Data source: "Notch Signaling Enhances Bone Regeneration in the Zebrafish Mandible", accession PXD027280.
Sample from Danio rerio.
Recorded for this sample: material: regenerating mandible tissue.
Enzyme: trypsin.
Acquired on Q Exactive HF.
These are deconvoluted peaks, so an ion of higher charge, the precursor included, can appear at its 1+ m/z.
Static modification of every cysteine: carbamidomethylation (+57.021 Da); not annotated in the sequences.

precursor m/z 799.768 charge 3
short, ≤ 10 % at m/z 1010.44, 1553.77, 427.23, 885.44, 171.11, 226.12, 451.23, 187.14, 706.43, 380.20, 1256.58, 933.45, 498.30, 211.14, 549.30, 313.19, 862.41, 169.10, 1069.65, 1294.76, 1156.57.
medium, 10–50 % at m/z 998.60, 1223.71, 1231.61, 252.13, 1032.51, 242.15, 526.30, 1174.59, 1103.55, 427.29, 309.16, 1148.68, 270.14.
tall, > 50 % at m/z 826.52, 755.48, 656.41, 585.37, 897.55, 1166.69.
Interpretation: AVAAGGVGGSSAFAAGPATAAVAPILSR [confident, 99%]
Modified residues: none
Formula: C105H173N31O33
Share of listed intensity explained: 88%
Cleavages seen: 17 of 27
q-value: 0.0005
Observed mass: 2396.282 Da
What each peak is:
585.37  y5+
656.41  y6+
755.48  y7+
826.52  y8+
897.55  y9+
998.60  y10+
1069.65  y11+
1166.69  y12+
1223.71  y13+
1294.76  y14+
171.11  b2+
242.15  b3+
313.19  b4+
427.23  b6+
526.30  b7+
885.44  b12+
1032.51  b13+
1103.55  b14+
1174.59  b15+
1231.61  b16+
1148.68  y12-H2O+
1156.57  b15-H2O+
1553.77  b20-H2O+
498.30  a7+
169.10  internal PA
211.14  internal PI
226.12  internal AGP
252.13  internal PAT-H2O
270.14  internal PAT